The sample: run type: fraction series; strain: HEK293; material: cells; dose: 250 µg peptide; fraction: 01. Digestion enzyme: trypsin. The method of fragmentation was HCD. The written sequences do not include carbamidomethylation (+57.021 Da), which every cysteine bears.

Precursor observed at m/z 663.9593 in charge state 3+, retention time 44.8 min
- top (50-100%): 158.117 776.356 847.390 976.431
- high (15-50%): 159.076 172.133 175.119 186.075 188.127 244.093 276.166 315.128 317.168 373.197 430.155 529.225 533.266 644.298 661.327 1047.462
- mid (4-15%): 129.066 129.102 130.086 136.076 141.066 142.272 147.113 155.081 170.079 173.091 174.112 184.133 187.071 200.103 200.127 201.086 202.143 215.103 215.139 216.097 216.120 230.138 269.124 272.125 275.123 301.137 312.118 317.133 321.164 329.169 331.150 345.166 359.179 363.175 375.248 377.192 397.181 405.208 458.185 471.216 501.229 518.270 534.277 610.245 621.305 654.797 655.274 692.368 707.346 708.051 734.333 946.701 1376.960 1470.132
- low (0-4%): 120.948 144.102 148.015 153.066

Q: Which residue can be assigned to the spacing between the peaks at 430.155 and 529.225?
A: The match is valine (V): gap 99.070, residue mass 99.068.

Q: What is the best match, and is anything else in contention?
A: DAQDVQASQAEADQQQ[+0.9840]TR
Match confidence: 98%

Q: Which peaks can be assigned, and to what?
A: 159.076 a2; 173.091 internal AE-CO; 175.119 y1; 187.071 b2; 200.103 internal AQ; 201.086 internal AE; 215.103 internal DV; 216.097 internal SQ; 244.093 internal QD; 272.125 internal AEA; 276.166 y2; 315.128 b3; 405.208 y3; 430.155 b4; 471.216 internal QDVQ; 501.229 a5; 529.225 b5; 533.266 y4; 644.298 y5-NH3; 661.327 y5; 776.356 y6; 847.390 y7; 976.431 y8; 1047.462 y9

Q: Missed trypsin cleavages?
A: No missed sites.

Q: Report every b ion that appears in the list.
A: b2, b3, b4 and b5.